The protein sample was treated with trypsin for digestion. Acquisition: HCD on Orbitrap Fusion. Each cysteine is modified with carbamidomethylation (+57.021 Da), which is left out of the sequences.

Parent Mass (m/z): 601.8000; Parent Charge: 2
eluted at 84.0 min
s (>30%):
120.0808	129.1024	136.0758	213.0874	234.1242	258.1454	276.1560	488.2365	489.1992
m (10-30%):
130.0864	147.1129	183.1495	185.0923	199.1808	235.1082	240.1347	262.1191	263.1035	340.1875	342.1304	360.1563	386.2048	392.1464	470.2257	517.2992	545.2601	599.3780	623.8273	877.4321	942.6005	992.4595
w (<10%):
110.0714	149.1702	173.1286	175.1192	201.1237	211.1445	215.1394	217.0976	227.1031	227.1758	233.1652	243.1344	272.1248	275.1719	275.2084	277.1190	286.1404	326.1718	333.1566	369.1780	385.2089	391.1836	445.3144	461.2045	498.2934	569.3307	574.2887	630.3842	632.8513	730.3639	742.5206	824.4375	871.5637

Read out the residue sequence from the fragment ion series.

Precursor: m/z 601.8000; charge: 2+; neutral mass: 1201.585 Da.

With water plus a proton (19.018) as the starting point, the y ladder from the C-terminus reads:
y1 147.1129: +128.0951 = K
y2 276.1560: +129.0431 = E
y3 391.1836: +115.0276 = D
y4 488.2365: +97.0529 = P
y6 730.3639: +242.1274 = a mass that would fit E + L/I, or K + N
y7 877.4321: +147.0682 = F
y8 992.4595: +115.0274 = D
From the final y ion to the full peptide (MH+): 210.13 = a mass that would fit L/I + P

b series from the N-terminal end, starting value H+ (1.007):
b2 211.1445: +210.1372 = a mass that would fit L/I + P
b3 326.1718: +115.0273 = D

What the steps support is [210.1372 Da]DF[242.1274 Da]PDEK; they leave the rest open.

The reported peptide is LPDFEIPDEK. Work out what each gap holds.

LP accounts for the 210.1372 gap (calc. 210.137).
EI accounts for the 242.1274 gap (calc. 242.127).
Whole peptide: calculated 1201.587 Da, measured 1201.585.

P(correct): 0.99
What each peak is:
488.2365 y4
120.0808 imm. F
129.1024 y1-H2O
258.1454 y2-H2O
489.1992 int(PDFE)
276.1560 y2
147.1129 y1
992.4595 y8
877.4321 y7
130.0864 y1-NH3
342.1304 int(PDE)
340.1875 int(EIP)
392.1464 int(DFE)
360.1563 int(PDF)
545.2601 y9++
470.2257 y4-H2O
183.1495 a2
730.3639 y6
326.1718 b3
391.1836 y3
211.1445 b2